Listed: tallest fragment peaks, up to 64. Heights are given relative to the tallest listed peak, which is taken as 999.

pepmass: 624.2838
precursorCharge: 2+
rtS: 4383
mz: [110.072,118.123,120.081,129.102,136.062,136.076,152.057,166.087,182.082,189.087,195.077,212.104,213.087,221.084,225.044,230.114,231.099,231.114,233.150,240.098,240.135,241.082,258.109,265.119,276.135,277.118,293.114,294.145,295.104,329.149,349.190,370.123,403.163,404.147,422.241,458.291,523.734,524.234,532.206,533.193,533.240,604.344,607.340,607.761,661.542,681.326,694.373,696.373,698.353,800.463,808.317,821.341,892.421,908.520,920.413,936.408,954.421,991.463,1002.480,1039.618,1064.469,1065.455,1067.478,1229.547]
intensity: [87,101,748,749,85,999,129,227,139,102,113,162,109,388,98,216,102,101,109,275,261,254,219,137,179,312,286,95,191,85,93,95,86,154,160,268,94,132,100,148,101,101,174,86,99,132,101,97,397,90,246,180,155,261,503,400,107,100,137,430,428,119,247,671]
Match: QEYEFEKQF
Confidence in the match: secure, 99%
Modified residues: none
Calculated monoisotopic mass: 1246.5506 Da
Mass error: +1.9 ppm
Explained intensity: 47%
Backbone bonds with an ion: 5 of 8
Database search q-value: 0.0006
Species: Homo sapiens
Stretches of unproven order: Q1-E2, Y3-E4, F5-E6
Assignments:
ion	m/z
y1	166.087
y2	294.145
y3	422.241
y5	698.353
b2	258.109
b7	954.421
y2-H2O	276.135
y2-NH3	277.118
y5-NH3	681.326
b2-H2O	240.098
b2-NH3	241.082
b3-H2O	403.163
b3-NH3	404.147
b4-H2O	532.206
b4-NH3	533.193
b6-H2O	808.317
b7-H2O	936.408
b8-H2O	1064.469
b8-NH3	1065.455
a2	230.114
internal EY-CO	265.119
internal EY	293.114
immonium F	120.081
immonium Y	136.076

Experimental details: Sample from Homo sapiens. HLA class I immunopeptidomics of primary colorectal tumours was combined with matched RNA-seq. The aim was to find tumour-associated and aberrantly expressed tumour-specific antigens, and to test whether microsatellite-stable tumours are antigen poor compared with microsatellite-unstable ones. Each tumour gave one immunoprecipitation, injected twice. The experiment did not involve protease digestion of the sample. For these measurements the instrument was Orbitrap Ascend.